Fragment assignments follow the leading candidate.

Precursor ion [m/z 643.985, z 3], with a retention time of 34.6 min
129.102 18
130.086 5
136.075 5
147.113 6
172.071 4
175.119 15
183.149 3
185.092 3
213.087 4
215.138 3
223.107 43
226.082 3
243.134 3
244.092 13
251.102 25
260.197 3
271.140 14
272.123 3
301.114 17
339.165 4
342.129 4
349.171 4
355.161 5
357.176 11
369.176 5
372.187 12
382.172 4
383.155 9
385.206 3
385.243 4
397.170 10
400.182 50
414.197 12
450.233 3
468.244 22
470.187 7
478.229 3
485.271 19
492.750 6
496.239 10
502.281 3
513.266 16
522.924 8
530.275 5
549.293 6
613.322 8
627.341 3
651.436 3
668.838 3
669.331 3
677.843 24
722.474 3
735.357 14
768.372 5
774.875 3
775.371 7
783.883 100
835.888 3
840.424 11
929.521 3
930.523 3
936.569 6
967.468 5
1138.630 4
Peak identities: 136.08 (immonium Y), 172.07 (int NG), 175.12 (y1), 185.09 (int PD-CO), 213.09 (int PD), 223.11 (a2), 226.08 (int EN-H2O), 243.13 (y4-NH3++), 244.09 (int EN), 251.10 (b2), 301.11 (int ENG), 342.13 (int PDE), 470.19 (int PDEQ), 492.75 (y9++), 502.28 (y4), 522.92 (y14+++), 549.29 (y10++), 613.32 (y11++), 668.84 (y12-H2O++), 669.33 (y12-NH3++), 677.84 (y12++), 735.36 (y13++), 768.37 (y7-NH3), 774.88 (y14-H2O++), 775.37 (y14-NH3++), 783.88 (y14++), 840.42 (y15++), 967.47 (y9-NH3)
Suggested sequence: SYIPDEQIAQGPENGRR, firm, 99%
PTMs: none
Chemical formula: C81H128N26O29
Bond coverage: 9 of 16
Measured neutral mass: 1928.933 Da

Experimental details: The sample under study is from Homo sapiens. Experimental condition: clinical group: histologically normal; time: fetal; material: liver; extract: basic reversed-phase peptide fractionation; method: basic reversed-phase fractionation, LTQ Orbitrap Elite; fraction: 15. Peptide fragmentation: HCD.